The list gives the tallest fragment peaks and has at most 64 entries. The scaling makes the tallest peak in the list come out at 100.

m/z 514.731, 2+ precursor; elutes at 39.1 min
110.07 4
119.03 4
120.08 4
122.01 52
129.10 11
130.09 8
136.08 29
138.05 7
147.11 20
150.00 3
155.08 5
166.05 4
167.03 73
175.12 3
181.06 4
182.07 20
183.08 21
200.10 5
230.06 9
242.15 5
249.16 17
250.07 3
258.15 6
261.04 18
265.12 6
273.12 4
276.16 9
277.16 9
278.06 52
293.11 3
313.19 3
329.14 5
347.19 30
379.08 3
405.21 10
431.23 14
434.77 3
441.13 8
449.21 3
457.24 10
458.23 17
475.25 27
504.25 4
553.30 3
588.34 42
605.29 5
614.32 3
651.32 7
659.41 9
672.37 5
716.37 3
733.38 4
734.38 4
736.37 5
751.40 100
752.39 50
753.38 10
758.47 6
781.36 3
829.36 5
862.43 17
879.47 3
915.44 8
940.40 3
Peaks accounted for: 751.40 y6; 122.01 a1; 278.06 b2; 588.34 y5; 347.19 y3; 136.08 Imm-Y; 475.25 y4; 147.11 y1; 261.04 b2-NH3; 458.23 y4-NH3; 249.16 int. YL-CO; 862.43 y7-NH3; 431.23 y7-H2O++; 129.10 y1-H2O; 405.21 int. QYL; 457.24 y4-H2O; 276.16 y2; 277.16 int. YL; 130.09 y1-NH3; 441.13 b3; 258.15 y2-H2O; 242.15 int. LQ; 200.10 int. QA; 329.14 int. QAE; 734.38 y6-NH3; 313.19 int. LQA; 879.47 y7; 250.07 a2
Suggested sequence: C[Methylthio]QYLQAEK (0.99)
Modified residues: methylthio (MMTS) blocking on C1
Elemental formula: C43H69N11O14S2
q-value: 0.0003
Neutral mass: 1027.447 Da

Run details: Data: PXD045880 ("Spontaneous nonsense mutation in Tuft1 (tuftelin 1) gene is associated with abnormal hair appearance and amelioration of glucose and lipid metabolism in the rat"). Taxon: Rattus norvegicus. The sample: strain: BXH6 recombinant inbred; material: liver; genotype: Tuft1 nonsense mutant. Enzyme: trypsin. Note that the data were acquired on Orbitrap Exploris 480 with HCD fragmentation.